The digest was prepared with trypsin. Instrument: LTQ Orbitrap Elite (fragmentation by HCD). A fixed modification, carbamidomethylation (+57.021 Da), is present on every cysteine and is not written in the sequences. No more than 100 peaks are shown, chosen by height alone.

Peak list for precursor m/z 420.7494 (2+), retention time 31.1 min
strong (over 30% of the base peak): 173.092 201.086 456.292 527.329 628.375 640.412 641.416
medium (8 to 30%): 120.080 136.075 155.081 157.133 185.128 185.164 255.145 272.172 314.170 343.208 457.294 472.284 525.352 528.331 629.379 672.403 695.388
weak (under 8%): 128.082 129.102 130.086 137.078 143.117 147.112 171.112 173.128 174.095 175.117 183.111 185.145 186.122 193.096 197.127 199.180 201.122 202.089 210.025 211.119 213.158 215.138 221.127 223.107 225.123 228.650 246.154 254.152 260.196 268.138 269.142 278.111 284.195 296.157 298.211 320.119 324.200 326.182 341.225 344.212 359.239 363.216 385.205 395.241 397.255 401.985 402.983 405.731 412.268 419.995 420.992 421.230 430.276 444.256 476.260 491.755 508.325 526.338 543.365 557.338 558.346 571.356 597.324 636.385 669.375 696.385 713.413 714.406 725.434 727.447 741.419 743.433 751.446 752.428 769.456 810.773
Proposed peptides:
- AELALARP, almost certain, 99%
PTMs: none | Precursor error: -2.7 ppm | Neutral mass: 839.484 Da
Identified fragments:
527.329,y5
640.412,y6
173.092,a2
201.086,b2
456.292,y4
641.416,y6 13C
343.208,y3
528.331,y5 13C
157.133,LA-CO internal
457.294,y4 13C
185.128,LA internal
314.170,b3
255.145,y2-NH3
272.172,y2
412.268,ALAR internal
751.446,y7-H2O
769.456,y7
202.089,b2 13C
385.205,b4
298.211,LAL internal
326.182,y3-NH3
174.095,a2 13C
725.434,b7
344.212,y3 13C
363.216,b7(2+)
296.157,b3-H2O
752.428,y7-NH3
228.650,y4(2+)